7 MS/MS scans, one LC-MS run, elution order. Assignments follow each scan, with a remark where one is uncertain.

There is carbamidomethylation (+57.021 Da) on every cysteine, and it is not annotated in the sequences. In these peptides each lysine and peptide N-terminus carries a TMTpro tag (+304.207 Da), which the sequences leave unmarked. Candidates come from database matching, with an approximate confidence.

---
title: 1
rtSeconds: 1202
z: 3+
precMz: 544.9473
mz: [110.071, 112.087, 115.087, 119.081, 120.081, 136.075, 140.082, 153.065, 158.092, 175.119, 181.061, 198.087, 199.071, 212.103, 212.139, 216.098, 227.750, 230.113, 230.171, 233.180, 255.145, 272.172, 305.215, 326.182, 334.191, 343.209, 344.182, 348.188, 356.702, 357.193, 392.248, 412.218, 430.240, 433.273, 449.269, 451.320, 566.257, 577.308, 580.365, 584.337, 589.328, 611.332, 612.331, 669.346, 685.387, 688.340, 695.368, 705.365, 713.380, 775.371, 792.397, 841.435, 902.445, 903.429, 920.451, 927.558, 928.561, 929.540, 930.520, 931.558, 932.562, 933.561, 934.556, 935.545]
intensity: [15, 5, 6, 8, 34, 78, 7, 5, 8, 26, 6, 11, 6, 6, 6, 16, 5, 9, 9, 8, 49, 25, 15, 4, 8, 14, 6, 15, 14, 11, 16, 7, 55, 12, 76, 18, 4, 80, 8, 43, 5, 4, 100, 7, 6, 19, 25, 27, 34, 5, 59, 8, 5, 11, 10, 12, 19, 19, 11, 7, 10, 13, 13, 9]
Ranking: {"SGYTQSQFSAPR": "very high, 99%"}
Elemental formula: C65[13C]7H110N18[15N]2O23
Explained intensity: 74%
Peptide ends: one end was not made by the enzyme
Peaks accounted for: 175.119 = y1 | 272.172 = y2 | 343.209 = y3 | 430.240 = y4 | 577.308 = y5 | 705.365 = y6 | 792.397 = y7 | 920.451 = y8 | 392.248 = b1 | 449.269 = b2 | 612.331 = b3 | 713.380 = b4 | 841.435 = b5 | 158.092 = y1-NH3 | 255.145 = y2-NH3 | 326.182 = y3-NH3 | 688.340 = y6-NH3 | 344.182 = y6-H2O++ | 775.371 = y7-NH3 | 902.445 = y8-H2O | 903.429 = y8-NH3 | 695.368 = b4-H2O | 584.337 = a3 | 685.387 = a4 | 198.087 = internal QS-H2O | 212.103 = internal TQ-H2O | 216.098 = internal QS | 230.113 = internal TQ | 112.087 = imm R-NH3 | 120.081 = imm F | 136.075 = imm Y | 305.215 = cleaved tag

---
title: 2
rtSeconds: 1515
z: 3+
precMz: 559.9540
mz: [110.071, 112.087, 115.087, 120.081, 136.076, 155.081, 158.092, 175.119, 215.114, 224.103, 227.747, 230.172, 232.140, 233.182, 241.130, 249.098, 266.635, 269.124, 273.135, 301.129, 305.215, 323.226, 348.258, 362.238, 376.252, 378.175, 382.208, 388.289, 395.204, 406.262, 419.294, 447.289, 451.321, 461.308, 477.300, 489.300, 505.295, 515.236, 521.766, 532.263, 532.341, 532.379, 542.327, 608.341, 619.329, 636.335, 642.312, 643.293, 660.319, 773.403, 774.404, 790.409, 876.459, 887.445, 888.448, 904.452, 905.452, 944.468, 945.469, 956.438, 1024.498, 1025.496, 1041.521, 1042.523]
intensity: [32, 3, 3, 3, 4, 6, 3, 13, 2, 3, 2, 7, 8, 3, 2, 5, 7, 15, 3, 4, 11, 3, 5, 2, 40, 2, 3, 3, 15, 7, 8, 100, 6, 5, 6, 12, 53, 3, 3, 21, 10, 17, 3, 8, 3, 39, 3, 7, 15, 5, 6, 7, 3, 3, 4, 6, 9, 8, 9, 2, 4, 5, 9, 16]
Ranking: {"AEMPGNLQHYGR at M+1": "high, 90%"}
Elemental formula: C66[13C]7H114N20[15N]2O21S
Explained intensity: 66%
Peaks accounted for: 175.119 = y1 | 232.140 = y2 | 395.204 = y3 | 532.263 = y4 | 266.635 = y4++ | 660.319 = y5 | 773.403 = y6 | 887.445 = y7 | 944.468 = y8 | 1041.521 = y9 | 376.252 = b1 | 505.295 = b2 | 636.335 = b3 | 790.409 = b5 | 904.452 = b6 | 158.092 = y1-NH3 | 215.114 = y2-NH3 | 378.175 = y3-NH3 | 515.236 = y4-NH3 | 643.293 = y5-NH3 | 1024.498 = y9-NH3 | 348.258 = a1 | 477.300 = a2 | 608.341 = a3 | 876.459 = a6 | 155.081 = internal PG | 269.124 = internal PGN | 273.135 = internal HY-CO | 301.129 = internal HY | 382.208 = internal PGNL | 110.071 = imm H | 112.087 = imm R-NH3 | 136.076 = imm Y | 305.215 = cleaved tag | 774.404 = y6 isotope | 888.448 = y7 isotope | 905.452 = b6 isotope | 945.469 = y8 isotope | 1025.496 = y9-NH3 isotope | 1042.523 = y9 isotope

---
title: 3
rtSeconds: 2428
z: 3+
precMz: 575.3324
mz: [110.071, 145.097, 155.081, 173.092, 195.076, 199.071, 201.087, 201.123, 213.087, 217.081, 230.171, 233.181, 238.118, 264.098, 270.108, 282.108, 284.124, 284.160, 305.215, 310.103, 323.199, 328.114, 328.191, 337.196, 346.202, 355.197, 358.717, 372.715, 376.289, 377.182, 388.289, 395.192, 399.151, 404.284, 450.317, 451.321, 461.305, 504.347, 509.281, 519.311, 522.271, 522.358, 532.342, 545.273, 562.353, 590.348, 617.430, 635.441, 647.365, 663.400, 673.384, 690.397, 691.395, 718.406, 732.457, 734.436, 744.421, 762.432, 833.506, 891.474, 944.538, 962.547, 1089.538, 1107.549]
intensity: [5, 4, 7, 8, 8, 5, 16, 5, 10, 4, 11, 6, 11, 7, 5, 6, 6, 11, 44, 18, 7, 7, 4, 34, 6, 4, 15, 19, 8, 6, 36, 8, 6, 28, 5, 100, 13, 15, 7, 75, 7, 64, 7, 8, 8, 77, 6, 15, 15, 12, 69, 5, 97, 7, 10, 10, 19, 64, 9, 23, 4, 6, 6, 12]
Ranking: {"VDATAETD(-h2o)LAK": "low, 60%", "VDATAET(-h2o)DLAK": "very low, 30%"}
Peaks accounted for for the leading candidate: 451.321 = y1 | 522.358 = y2 | 635.441 = y3 | 732.457 = y4 | 833.506 = y5 | 962.547 = y6 | 404.284 = b1 | 519.311 = b2 | 590.348 = b3 | 691.395 = b4 | 762.432 = b5 | 891.474 = b6 | 1089.538 = b8 | 504.347 = y2-H2O | 617.430 = y3-H2O | 944.538 = y6-H2O | 673.384 = b4-H2O | 744.421 = b5-H2O | 376.289 = a1 | 562.353 = a3 | 663.400 = a4 | 734.436 = a5 | 145.097 = internal AT-CO | 155.081 = internal AT-H2O | 173.092 = internal AT | 199.071 = internal TD(-h2o) | 201.087 = internal AE | 310.103 = internal ETD(-h2o)-H2O | 328.114 = internal ETD(-h2o) | 399.151 = internal AETD(-h2o) | 305.215 = cleaved tag

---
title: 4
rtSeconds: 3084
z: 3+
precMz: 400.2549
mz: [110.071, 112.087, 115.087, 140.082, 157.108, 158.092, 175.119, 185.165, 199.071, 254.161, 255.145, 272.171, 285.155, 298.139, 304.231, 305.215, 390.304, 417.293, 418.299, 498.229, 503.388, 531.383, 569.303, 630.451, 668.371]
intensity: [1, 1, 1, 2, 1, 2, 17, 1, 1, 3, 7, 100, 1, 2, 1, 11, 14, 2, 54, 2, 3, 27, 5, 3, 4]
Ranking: {"LLVVT(-h2o)DPR": "moderate, 65%", "LLVVTD(-h2o)PR": "very low, 25%"}
Peaks accounted for for the leading candidate: 175.119 = y1 | 272.171 = y2 | 569.303 = y5 | 285.155 = y5++ | 668.371 = y6 | 418.299 = b1 | 531.383 = b2 | 630.451 = b3 | 157.108 = y1-H2O | 158.092 = y1-NH3 | 254.161 = y2-H2O | 255.145 = y2-NH3 | 390.304 = a1 | 503.388 = a2 | 199.071 = internal T(-h2o)D | 298.139 = internal VT(-h2o)D | 112.087 = imm R-NH3 | 305.215 = cleaved tag

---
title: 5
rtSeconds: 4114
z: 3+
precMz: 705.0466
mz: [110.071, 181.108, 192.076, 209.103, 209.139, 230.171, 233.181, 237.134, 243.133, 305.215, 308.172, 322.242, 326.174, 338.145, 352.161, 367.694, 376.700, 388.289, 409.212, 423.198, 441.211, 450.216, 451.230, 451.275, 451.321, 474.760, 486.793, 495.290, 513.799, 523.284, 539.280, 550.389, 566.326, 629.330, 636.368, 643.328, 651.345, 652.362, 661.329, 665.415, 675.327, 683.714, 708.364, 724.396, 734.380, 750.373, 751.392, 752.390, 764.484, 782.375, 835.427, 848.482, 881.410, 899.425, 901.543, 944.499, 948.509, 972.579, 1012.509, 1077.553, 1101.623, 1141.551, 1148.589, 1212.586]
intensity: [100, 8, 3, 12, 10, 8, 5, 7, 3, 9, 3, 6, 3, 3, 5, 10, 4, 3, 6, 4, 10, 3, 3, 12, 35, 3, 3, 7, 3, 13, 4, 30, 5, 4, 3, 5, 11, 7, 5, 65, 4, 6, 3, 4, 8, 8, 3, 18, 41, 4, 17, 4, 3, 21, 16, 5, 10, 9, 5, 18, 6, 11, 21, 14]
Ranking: {"W(diox)QTM(ox)IEAHVDVK": "high, 90%"}
Elemental formula: C81[13C]14H151N19[15N]4O28S
Explained intensity: 82%
Peaks accounted for: 451.321 = y1 | 550.389 = y2 | 665.415 = y3 | 764.484 = y4 | 901.543 = y5 | 451.275 = y5++ | 972.579 = y6 | 486.793 = y6++ | 1101.623 = y7 | 523.284 = b1 | 651.345 = b2 | 752.390 = b3 | 899.425 = b4 | 1012.509 = b5 | 1141.551 = b6 | 1212.586 = b7 | 675.327 = b8++ | 782.375 = b10++ | 734.380 = b3-H2O | 835.427 = b4-CH4SO | 881.410 = b4-H2O | 948.509 = b5-CH4SO | 1077.553 = b6-CH4SO | 1148.589 = b7-CH4SO | 495.290 = a1 | 724.396 = a3 | 683.714 = prec-CH4SO+++ | 181.108 = internal AH-CO | 209.103 = internal AH | 209.139 = internal HV-CO | 237.134 = internal HV | 243.133 = internal IE | 308.172 = internal AHV | 338.145 = internal EAH | 352.161 = internal HVD | 423.198 = internal AHVD | 451.230 = internal IEAH | 110.071 = imm H | 305.215 = cleaved tag

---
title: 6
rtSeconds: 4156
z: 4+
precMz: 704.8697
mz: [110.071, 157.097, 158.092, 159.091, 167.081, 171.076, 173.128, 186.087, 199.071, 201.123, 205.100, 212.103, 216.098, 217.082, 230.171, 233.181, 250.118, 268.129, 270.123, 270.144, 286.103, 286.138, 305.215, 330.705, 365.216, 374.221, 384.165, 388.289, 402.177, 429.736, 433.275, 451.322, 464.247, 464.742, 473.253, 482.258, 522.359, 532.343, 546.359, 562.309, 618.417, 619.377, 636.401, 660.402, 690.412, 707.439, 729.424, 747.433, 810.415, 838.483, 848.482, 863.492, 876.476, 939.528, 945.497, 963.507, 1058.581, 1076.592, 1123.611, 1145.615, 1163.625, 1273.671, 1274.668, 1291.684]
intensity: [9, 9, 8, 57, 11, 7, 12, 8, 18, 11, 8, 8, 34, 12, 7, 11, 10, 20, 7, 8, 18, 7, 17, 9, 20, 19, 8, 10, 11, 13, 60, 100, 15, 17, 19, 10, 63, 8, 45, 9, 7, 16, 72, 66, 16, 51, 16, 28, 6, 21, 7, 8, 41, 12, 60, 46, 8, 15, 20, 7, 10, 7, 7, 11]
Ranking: {"QLNSESLSQWTNPSTMANAK at M+1": "high, 95%"}
Elemental formula: C108[13C]14H197N29[15N]4O40S
Explained intensity: 80%
Peaks accounted for: 451.322 = y1 | 522.359 = y2 | 636.401 = y3 | 707.439 = y4 | 838.483 = y5 | 939.528 = y6 | 1123.611 = y8 | 562.309 = y8++ | 433.275 = b1 | 546.359 = b2 | 660.402 = b3 | 747.433 = b4 | 876.476 = b5 | 963.507 = b6 | 1076.592 = b7 | 1163.625 = b8 | 1291.684 = b9 | 619.377 = y3-NH3 | 690.412 = y4-NH3 | 729.424 = b4-H2O | 945.497 = b6-H2O | 1058.581 = b7-H2O | 1145.615 = b8-H2O | 1273.671 = b9-H2O | 1274.668 = b9-NH3 | 848.482 = a5 | 158.092 = internal AN-CO | 173.128 = internal SL-CO | 186.087 = internal AN | 199.071 = internal SE-H2O | 201.123 = internal SL | 212.103 = internal NP | 216.098 = internal SQ | 217.082 = internal SE | 268.129 = internal PST-H2O | 286.138 = internal PST | 384.165 = internal SQW-H2O | 402.177 = internal SQW | 159.091 = imm W | 305.215 = cleaved tag

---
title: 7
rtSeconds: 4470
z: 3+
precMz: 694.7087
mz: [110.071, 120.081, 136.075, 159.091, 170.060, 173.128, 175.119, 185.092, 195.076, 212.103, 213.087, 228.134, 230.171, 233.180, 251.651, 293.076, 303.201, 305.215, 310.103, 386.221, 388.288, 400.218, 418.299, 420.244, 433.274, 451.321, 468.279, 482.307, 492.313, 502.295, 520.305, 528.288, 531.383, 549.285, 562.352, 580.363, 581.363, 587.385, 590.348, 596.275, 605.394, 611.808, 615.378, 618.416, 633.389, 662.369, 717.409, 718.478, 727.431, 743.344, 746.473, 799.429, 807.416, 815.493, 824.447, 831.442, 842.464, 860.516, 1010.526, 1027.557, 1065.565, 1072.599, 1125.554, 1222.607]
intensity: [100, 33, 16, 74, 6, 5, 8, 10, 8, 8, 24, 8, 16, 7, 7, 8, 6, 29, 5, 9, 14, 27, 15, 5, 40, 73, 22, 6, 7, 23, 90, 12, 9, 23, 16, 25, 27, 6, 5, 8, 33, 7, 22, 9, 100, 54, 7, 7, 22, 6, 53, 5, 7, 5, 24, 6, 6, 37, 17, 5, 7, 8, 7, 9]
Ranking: {"QSIINPDWN(-nh3)FEK": "moderate, 75%"}
Peaks accounted for: 451.321 = y1 | 580.363 = y2 | 727.431 = y3 | 824.447 = y4 | 1010.526 = y5 | 1125.554 = y6 | 1222.607 = y7 | 611.808 = y7++ | 433.274 = b1 | 520.305 = b2 | 633.389 = b3 | 746.473 = b4 | 860.516 = b5 | 1072.599 = b7 | 562.352 = y2-H2O | 807.416 = y4-NH3 | 502.295 = b2-H2O | 615.378 = b3-H2O | 492.313 = a2 | 605.394 = a3 | 718.478 = a4 | 185.092 = internal PD-CO | 212.103 = internal NP | 213.087 = internal PD | 228.134 = internal IN | 120.081 = imm F | 159.091 = imm W | 305.215 = cleaved tag

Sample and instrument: The origin of the sample is Homo sapiens. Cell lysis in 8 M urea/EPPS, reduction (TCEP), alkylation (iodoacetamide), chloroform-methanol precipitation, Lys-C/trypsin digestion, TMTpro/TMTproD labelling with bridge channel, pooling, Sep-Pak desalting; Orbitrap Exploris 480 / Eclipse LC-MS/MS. The digesting enzyme was trypsin. Fragmentation type: HCD.